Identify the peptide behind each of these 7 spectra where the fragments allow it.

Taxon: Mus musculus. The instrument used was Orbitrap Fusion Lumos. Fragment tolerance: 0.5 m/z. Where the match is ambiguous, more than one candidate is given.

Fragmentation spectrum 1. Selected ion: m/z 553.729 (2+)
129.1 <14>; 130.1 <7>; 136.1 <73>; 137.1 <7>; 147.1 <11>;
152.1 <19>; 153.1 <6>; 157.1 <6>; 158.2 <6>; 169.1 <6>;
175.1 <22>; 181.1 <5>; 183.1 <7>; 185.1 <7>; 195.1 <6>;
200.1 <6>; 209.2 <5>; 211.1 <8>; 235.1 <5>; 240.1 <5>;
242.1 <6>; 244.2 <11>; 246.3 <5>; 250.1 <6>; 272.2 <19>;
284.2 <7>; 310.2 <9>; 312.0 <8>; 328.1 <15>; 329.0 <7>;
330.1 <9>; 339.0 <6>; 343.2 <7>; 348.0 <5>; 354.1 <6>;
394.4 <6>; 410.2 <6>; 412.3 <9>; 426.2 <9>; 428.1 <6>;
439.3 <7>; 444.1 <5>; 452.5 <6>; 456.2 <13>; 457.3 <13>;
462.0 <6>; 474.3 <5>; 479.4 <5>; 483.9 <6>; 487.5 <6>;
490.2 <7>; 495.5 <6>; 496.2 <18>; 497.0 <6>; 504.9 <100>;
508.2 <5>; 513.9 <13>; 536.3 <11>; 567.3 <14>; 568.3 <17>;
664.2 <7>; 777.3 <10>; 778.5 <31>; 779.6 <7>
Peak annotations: none
Peptide matches: not identified
Observed mass: 1105.443 Da

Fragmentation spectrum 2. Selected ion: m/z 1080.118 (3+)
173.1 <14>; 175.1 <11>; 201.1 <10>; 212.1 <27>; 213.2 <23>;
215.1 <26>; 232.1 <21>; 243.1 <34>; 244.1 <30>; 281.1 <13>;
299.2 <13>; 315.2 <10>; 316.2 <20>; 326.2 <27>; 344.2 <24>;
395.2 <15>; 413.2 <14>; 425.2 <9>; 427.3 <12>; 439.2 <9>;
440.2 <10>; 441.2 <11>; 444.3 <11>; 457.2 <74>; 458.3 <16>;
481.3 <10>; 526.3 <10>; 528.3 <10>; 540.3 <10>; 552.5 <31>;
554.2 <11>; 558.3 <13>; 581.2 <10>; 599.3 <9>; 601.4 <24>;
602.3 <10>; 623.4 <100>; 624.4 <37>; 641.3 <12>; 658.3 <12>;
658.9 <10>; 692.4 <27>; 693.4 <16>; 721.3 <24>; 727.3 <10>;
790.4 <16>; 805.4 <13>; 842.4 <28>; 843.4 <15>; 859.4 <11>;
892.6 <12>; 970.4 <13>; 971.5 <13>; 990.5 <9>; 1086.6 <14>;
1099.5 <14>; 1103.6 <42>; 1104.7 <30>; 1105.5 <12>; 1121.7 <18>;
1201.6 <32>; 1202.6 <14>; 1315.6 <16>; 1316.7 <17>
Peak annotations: none
Peptide matches: none found
Observed mass: 3237.332 Da

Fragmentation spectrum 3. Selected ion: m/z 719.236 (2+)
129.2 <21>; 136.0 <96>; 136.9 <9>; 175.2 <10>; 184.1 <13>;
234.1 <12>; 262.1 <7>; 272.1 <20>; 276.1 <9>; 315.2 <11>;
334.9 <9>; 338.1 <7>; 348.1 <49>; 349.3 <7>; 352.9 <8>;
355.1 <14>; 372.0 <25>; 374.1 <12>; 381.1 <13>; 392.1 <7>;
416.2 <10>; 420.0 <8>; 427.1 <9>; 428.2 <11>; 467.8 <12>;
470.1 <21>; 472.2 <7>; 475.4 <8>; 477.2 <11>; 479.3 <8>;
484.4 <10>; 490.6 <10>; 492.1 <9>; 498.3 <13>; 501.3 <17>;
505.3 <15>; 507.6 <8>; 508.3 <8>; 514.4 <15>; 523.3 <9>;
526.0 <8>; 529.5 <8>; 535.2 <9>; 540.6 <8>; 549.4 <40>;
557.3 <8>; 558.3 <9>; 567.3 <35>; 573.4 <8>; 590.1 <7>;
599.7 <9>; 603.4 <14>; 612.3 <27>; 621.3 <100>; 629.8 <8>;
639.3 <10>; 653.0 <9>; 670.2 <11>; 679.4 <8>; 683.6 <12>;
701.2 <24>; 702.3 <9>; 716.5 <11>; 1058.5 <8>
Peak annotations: none
Peptide matches: unidentified
Observed mass: 1436.457 Da

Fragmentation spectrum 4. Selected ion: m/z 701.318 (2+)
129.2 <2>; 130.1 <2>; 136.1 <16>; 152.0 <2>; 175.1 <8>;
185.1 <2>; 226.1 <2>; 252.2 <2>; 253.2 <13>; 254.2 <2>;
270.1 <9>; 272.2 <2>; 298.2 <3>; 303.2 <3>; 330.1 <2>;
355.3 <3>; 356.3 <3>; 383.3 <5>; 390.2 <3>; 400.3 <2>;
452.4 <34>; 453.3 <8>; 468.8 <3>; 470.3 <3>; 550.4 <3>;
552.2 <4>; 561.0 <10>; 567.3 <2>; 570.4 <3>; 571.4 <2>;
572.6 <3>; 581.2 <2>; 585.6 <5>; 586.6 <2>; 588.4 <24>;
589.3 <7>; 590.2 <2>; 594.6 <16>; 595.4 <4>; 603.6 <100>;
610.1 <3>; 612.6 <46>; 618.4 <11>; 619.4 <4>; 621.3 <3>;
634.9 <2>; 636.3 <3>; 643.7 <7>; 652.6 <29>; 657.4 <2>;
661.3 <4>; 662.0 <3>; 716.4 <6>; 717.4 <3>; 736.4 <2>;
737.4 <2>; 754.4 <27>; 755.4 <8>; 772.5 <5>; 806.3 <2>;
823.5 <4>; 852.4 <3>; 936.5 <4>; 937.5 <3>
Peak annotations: 175.1 is y1+ +R | 303.2 is y2+ +Q | 390.2 is y3+ +S | 588.4 is y5+ +PT | 852.4 is y7+ +PS(ph) | 270.1 is b2+ +LR | 383.3 is b3+ +L | 550.4 is b4+ +S(ph) | 570.4 is y5-H2O+ | 657.4 is y6-H3PO4+ | 737.4 is y6-H2O+ | 754.4 is y7-H3PO4+ | 252.2 is b2-H2O+ | 253.2 is b2-NH3+ | 452.4 is b4-H3PO4+ | 716.4 is b6-H3PO4+ | 355.3 is a3+ | 652.6 is p-H3PO4++ | 453.3 is b4-H3PO4+ isotope | 589.3 is y5+ isotope | 717.4 is b6-H3PO4+ isotope
Peptide matches:
1. LRLS(ph)PS(ph)PTSQR	95%
Mods: phosphorylation on S4 and phosphorylation on S6
Organism: Mus musculus
Observed mass: 1400.621 Da

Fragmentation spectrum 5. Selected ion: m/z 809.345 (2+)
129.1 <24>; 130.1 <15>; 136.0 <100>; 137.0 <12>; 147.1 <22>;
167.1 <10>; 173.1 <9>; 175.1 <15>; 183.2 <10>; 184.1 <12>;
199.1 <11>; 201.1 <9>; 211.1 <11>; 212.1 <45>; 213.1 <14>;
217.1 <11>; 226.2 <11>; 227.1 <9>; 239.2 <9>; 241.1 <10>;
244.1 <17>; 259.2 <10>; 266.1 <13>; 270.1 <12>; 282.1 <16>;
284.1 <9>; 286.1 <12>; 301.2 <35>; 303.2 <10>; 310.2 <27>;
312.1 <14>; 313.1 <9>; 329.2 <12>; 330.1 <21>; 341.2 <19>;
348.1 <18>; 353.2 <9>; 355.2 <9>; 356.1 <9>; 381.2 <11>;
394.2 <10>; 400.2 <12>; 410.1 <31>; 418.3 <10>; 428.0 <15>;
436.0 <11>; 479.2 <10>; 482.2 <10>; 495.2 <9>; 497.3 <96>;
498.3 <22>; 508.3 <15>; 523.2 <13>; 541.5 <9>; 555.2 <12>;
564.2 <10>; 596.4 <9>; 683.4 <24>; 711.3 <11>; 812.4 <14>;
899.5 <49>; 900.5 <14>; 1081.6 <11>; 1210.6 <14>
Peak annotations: 147.1 is y1+ +K | 244.1 is y2+ +P | 301.2 is y3+ +G | 400.2 is y4+ +V | 497.3 is y5+ +P | 596.4 is y6+ +V | 683.4 is y7+ +S | 812.4 is y8+ +E | 899.5 is y9+ +S | 239.2 is b2+ +S(ph)A | 310.2 is b3+ +A | 129.1 is y1-H2O+ | 226.2 is y2-H2O+ | 284.1 is y3-NH3+ | 479.2 is y5-H2O+ | 1081.6 is y11-H3PO4+ | 541.5 is y11-H3PO4++ | 1210.6 is y12-H3PO4+ | 212.1 is b3-H3PO4+ | 341.2 is b4-H3PO4+ | 211.1 is a2+ | 282.1 is a3+ | 498.3 is y5+ isotope | 900.5 is y9+ isotope
Peptide matches:
1. S(ph)AAES(ph)ISESVPVGPK	85%
2. S(ph)AAESIS(ph)ESVPVGPK	10%
Mods: phosphorylation on S1 and phosphorylation on S5
Organism: Mus musculus
Observed mass: 1616.675 Da

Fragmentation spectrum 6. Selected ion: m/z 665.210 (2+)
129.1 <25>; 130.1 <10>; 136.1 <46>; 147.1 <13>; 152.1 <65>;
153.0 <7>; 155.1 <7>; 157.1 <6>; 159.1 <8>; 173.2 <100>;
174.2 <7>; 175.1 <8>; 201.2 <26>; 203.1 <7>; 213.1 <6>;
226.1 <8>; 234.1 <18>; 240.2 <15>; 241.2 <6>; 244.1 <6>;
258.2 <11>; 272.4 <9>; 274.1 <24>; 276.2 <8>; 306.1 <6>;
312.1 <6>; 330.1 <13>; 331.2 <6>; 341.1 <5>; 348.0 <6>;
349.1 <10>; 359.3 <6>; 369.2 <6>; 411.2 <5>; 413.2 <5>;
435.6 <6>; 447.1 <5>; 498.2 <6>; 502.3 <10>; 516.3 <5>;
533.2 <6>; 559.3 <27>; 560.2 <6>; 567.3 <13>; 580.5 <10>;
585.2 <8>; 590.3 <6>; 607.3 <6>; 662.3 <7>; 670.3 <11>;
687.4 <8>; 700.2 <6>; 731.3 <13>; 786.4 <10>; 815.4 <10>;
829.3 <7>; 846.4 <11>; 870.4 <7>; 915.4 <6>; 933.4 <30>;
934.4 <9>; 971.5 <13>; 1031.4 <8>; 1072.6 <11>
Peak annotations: 147.1 is y1+ +K | 234.1 is y2+ +S | 349.1 is y3+ +D | 276.2 is y5++ +SD | 201.2 is b2+ +SL | 129.1 is y1-H2O+ | 447.1 is y4-NH3+ | 533.2 is y5-H2O+ | 662.3 is y6-H2O+ | 829.3 is y7-H2O+ | 1031.4 is y9-H3PO4+ | 516.3 is y9-H3PO4++ | 173.2 is a2+
Peptide matches:
1. SLS(ph)DS(ph)ESDDSK	60%
2. SLSDS(ph)ES(ph)DDSK	20%
3. SLS(ph)DSES(ph)DDSK	15%
Organism: Mus musculus
Observed mass: 1328.405 Da

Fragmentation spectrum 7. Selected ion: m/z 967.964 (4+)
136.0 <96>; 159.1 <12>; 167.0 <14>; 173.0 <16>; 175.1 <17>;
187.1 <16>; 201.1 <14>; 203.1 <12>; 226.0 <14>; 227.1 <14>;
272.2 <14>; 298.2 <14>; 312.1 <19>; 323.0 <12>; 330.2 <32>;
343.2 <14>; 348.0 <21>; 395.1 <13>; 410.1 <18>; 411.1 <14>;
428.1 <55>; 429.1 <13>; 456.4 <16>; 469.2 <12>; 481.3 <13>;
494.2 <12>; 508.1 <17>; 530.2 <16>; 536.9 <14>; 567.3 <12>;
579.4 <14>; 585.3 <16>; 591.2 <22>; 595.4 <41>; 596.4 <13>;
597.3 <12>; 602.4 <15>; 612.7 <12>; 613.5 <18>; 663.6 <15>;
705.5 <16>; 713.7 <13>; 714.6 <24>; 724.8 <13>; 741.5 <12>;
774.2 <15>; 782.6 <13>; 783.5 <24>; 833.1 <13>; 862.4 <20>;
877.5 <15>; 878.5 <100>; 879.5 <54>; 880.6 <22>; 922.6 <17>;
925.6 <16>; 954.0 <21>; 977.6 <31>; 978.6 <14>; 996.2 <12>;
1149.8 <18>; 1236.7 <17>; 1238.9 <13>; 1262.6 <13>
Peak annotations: none
Peptide matches: no confident match
Observed mass: 3867.827 Da